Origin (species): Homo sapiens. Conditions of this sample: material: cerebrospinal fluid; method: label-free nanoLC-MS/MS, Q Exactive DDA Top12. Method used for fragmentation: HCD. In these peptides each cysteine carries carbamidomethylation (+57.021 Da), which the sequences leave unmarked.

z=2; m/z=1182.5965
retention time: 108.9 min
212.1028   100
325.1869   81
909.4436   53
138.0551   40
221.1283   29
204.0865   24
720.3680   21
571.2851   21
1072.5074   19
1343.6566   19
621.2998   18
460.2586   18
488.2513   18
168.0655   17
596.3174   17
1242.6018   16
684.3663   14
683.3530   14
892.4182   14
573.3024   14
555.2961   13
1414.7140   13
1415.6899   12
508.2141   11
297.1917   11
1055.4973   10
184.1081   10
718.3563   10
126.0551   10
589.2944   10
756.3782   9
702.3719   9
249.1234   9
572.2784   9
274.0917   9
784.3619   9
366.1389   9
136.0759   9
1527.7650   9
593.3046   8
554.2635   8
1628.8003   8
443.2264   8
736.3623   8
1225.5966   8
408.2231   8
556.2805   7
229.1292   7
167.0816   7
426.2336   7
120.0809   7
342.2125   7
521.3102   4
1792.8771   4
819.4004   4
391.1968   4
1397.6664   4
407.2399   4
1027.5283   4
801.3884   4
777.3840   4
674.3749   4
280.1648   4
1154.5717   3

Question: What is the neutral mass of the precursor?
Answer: Neutral mass = 2 × (m/z − 1.00728) = 2363.178 Da.

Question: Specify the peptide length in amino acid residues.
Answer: A total of 22 residues.

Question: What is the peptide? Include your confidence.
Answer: TFPNLYTLATGLYPESHGIVGN (99%)

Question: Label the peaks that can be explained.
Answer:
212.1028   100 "none"
325.1869   81 "internal-PNL"
909.4436   53 "y9"
138.0551   40 "none"
221.1283   29 "a2"
204.0865   24 "none"
720.3680   21 "none"
571.2851   21 "none"
1072.5074   19 "y10"
1343.6566   19 "y13"
621.2998   18 "internal-PESHGI"
460.2586   18 "none"
488.2513   18 "internal-PNLY"
168.0655   17 "none"
596.3174   17 "y6"
1242.6018   16 "y12"
684.3663   14 "none"
683.3530   14 "y7"
892.4182   14 "y9-NH3"
573.3024   14 "b5"
555.2961   13 "b5-H2O"
1414.7140   13 "y14"
1415.6899   12 "none"
508.2141   11 "internal-PESHG"
297.1917   11 "none"
1055.4973   10 "y10-NH3"
184.1081   10 "none"
718.3563   10 "b6-H2O"
126.0551   10 "none"
589.2944   10 "internal-PNLYT"
756.3782   9 "none"
702.3719   9 "none"
249.1234   9 "b2"
572.2784   9 "none"
274.0917   9 "none"
784.3619   9 "none"
366.1389   9 "none"
136.0759   9 "Y immonium"
1527.7650   9 "y15"
593.3046   8 "y11++"
554.2635   8 "none"
1628.8003   8 "y16"
443.2264   8 "none"
736.3623   8 "b6"
1225.5966   8 "y12-NH3"
408.2231   8 "none"
556.2805   7 "b5-NH3"
229.1292   7 "none"
167.0816   7 "none"
426.2336   7 "none"
120.0809   7 "F immonium"
342.2125   7 "none"
521.3102   4 "none"
1792.8771   4 "none"
819.4004   4 "b7-H2O"
391.1968   4 "internal-NLY"
1397.6664   4 "y14-NH3"
407.2399   4 "internal-HGIV"
1027.5283   4 "none"
801.3884   4 "none"
777.3840   4 "none"
674.3749   4 "none"
280.1648   4 "none"
1154.5717   3 "none"